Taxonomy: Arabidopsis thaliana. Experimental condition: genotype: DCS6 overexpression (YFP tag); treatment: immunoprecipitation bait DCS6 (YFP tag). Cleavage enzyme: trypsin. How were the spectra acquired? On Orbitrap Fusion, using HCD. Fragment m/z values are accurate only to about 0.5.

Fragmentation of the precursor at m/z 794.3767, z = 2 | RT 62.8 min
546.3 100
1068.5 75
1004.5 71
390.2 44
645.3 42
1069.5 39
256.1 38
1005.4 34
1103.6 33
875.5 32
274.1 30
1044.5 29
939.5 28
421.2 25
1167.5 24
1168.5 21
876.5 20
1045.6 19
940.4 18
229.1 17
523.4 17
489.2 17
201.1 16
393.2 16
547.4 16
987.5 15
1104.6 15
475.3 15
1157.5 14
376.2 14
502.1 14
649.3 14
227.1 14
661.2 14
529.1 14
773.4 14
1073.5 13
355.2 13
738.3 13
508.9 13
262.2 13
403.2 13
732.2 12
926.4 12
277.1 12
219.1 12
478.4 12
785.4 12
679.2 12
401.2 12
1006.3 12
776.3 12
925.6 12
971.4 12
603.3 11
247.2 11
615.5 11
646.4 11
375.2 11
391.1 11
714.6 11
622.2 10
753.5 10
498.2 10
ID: GSEFVEM[+15.9949]FVGVGASR
P(correct): 0.99
Modifications: oxidation on M7; Molecular formula: C69H106N18O23S; Theoretical neutral mass: 1586.7399 Da; Precursor mass error: -0.7 ppm; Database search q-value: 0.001; Neutral mass: 1586.739 Da; Order not shown by the fragments: G1-E3, M7-F8, G12-A13, S14-R15
Peaks accounted for: b(3)-H2O+ 256.1, y(2)+ 262.2, b(3)+ 274.1, y(4)+ 390.2, y(4)+ isotope 391.1, a(4)+ 393.2, b(4)-H2O+ 403.2, b(4)+ 421.2, y(5)+ 489.2, b(5)-H2O+ 502.1, y(6)+ 546.3, y(6)+ isotope 547.4, y(7)+ 645.3, y(7)+ isotope 646.4, b(6)+ 649.3, p-H2O++ 785.4, y(9)+ 939.5, y(9)+ isotope 940.4, y(10)+ 1068.5, y(10)+ isotope 1069.5, y(11)+ 1167.5, y(11)+ isotope 1168.5